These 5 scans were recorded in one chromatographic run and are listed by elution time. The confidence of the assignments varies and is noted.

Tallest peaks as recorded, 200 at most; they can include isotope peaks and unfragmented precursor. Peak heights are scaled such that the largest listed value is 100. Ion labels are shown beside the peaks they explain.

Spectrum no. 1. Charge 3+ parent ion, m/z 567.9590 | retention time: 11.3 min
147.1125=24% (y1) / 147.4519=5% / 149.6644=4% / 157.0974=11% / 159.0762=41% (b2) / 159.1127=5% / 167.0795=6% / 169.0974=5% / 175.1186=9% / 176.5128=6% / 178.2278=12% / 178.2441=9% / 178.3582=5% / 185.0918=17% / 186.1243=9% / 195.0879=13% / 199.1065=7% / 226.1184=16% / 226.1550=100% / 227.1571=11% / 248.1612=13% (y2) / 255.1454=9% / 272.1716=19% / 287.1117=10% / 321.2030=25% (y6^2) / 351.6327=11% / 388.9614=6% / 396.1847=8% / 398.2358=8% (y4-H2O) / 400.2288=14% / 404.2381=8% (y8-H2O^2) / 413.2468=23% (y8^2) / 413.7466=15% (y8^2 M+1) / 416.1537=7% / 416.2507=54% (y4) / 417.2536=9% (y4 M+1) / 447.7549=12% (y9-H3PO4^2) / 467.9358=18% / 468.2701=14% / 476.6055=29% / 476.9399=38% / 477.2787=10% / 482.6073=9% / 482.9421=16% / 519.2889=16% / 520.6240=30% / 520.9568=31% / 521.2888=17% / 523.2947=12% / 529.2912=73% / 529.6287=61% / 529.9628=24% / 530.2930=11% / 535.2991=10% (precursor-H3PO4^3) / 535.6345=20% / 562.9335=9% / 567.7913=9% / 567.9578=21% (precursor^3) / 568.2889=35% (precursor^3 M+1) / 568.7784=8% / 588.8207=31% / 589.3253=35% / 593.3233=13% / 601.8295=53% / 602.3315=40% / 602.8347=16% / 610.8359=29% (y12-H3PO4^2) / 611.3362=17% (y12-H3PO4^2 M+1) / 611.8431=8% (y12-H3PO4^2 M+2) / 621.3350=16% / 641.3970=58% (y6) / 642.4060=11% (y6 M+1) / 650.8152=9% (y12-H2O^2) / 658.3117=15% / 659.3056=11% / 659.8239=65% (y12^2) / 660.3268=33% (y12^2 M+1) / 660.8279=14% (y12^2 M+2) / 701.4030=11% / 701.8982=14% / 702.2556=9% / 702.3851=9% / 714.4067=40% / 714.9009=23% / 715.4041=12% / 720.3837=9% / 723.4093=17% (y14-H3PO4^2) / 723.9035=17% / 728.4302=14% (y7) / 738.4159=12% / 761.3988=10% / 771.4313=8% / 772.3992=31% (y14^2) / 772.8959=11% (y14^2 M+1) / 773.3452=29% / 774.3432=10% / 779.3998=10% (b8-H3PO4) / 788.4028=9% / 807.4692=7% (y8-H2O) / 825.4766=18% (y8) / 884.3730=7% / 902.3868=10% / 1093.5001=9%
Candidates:
1) SAPKPQTS(+79.97)PSPKPATK (prob. 0.95)
Modified residues: phosphorylation on S8; Precursor neutral mass: 1700.855 Da

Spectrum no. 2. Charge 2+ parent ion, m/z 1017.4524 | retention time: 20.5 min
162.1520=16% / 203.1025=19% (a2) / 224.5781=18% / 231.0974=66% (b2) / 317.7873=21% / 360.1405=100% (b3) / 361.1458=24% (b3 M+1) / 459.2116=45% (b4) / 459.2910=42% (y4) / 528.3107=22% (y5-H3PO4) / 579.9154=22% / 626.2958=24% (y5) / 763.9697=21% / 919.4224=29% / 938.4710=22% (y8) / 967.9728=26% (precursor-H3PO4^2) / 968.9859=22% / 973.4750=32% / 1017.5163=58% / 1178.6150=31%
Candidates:
1) TEEVLSPDGS(+79.97)PSKS(+79.97)PSKK as its M+1 isotope (prob. 0.55)
2) TEEVLS(+79.97)PDGSPSKS(+79.97)PSKK as its M+1 isotope (prob. 0.30)
3) another sequence or form (prob. 0.15)
The peaks do not settle the modification site.
Precursor neutral mass: 2032.890 Da (M+1 peak)

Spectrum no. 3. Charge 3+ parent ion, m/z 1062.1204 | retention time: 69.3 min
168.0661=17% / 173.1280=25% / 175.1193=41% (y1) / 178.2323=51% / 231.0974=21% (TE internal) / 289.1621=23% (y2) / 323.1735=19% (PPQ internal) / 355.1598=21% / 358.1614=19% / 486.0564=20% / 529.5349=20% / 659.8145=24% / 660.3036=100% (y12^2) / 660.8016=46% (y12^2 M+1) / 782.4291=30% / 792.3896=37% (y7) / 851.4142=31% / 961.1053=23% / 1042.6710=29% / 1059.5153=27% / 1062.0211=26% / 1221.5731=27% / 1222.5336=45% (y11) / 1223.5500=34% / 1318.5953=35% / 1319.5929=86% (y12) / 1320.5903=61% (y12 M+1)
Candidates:
1) S(+79.97)LTEMSSDFGHSSPPPQPPSMN(+0.98)SLSSENR (prob. 0.50)
2) another sequence or form (prob. 0.50)
Precursor neutral mass: 3183.339 Da

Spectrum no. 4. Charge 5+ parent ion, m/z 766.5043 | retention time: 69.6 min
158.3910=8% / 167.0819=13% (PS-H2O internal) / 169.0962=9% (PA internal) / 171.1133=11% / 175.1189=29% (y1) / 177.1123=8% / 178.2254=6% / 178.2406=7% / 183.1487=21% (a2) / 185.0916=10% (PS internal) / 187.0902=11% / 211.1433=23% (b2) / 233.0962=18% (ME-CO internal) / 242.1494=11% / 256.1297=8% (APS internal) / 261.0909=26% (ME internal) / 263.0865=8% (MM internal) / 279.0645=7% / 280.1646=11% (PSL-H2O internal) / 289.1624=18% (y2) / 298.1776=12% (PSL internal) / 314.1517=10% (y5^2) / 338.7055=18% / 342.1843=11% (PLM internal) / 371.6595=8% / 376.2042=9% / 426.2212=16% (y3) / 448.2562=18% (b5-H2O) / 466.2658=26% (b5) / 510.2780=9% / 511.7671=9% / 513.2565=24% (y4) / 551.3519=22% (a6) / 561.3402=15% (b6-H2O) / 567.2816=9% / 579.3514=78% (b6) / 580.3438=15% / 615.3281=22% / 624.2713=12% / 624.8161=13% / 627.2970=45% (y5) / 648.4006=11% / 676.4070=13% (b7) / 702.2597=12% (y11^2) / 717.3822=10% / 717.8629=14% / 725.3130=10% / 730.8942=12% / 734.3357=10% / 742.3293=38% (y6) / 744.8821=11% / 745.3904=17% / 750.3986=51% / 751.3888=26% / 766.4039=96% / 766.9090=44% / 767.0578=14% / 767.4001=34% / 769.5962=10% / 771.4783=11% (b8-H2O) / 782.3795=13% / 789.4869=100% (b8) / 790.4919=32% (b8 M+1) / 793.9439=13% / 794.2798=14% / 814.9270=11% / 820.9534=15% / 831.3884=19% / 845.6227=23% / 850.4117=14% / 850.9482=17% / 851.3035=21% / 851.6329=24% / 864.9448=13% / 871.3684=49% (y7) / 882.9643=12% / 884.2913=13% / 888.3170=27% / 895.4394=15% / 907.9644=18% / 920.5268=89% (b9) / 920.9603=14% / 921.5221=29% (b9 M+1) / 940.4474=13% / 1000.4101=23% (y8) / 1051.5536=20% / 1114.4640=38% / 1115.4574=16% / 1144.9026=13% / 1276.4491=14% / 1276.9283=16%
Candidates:
1) LPAPSLPLMMEGNGN(+0.98)GHEHC(+57.02)S(+79.97)DC(+57.02)ENEEDNSHNR (prob. 0.40)
2) LPAPSLPLMMEGN(+0.98)GNGHEHC(+57.02)S(+79.97)DC(+57.02)ENEEDNSHNR (prob. 0.35)
3) LPAPSLPLMMEGNGNGHEHC(+57.02)S(+79.97)DC(+57.02)ENEEDNSHNR as its M+1 isotope (prob. 0.10)
The 1 Da shift has two readings: isotope or deamidation.
Precursor neutral mass: 3827.485 Da

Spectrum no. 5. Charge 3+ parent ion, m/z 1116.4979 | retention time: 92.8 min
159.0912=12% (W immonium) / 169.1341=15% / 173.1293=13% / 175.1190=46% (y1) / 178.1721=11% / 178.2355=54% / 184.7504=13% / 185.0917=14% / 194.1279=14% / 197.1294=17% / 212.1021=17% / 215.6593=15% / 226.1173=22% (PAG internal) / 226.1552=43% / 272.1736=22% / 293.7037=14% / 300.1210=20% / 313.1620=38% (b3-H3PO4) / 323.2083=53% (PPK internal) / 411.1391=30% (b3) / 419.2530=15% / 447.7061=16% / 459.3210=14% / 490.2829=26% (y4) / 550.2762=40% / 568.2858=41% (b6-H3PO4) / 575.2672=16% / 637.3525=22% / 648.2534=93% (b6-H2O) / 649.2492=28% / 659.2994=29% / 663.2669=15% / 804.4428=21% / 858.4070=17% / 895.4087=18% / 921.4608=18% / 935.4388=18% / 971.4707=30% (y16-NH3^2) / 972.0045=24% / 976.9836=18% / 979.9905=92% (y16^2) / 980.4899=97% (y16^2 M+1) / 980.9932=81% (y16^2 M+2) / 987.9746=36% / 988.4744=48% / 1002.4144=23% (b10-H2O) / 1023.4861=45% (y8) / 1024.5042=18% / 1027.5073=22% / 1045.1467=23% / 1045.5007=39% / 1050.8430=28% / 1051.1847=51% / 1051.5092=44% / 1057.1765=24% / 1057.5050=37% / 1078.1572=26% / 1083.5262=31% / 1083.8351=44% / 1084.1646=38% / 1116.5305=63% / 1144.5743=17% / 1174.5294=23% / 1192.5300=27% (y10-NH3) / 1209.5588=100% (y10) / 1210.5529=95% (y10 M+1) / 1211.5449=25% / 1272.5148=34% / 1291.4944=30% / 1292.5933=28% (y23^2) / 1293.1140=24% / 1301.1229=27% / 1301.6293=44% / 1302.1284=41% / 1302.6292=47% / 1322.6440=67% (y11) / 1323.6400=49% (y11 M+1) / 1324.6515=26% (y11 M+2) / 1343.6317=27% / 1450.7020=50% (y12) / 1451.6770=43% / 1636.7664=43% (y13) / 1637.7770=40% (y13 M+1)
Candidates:
1) SRS(+79.97)PGTPAGEGSGS(+79.97)PPKWQIGEQEFEALMR as its M+1 isotope (prob. 0.30)
2) SRS(+79.97)PGT(+79.97)PAGEGSGSPPKWQIGEQEFEALMR as its M+1 isotope (prob. 0.25)
3) S(+79.97)RSPGTPAGEGSGS(+79.97)PPKWQIGEQEFEALMR as its M+1 isotope (prob. 0.15)
4) S(+79.97)RSPGT(+79.97)PAGEGSGSPPKWQIGEQEFEALMR as its M+1 isotope (prob. 0.10)
5) another sequence or form (prob. 0.20)
The peaks do not settle the modification site.
Precursor neutral mass: 3346.472 Da (M+1 peak)

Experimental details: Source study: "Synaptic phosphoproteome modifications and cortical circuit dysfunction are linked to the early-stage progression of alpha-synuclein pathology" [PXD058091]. Sample from Mus musculus. Conditions of this sample: strain: C57; material: sensorimotor cortex homogenate; treatment: monomeric alpha-synuclein (control); time: 3 months post-injection; extract: phosphopeptide enrichment (PolyMAC). The proteins underwent trypsin digestion. Instrument: Orbitrap Fusion Lumos (fragmentation by HCD).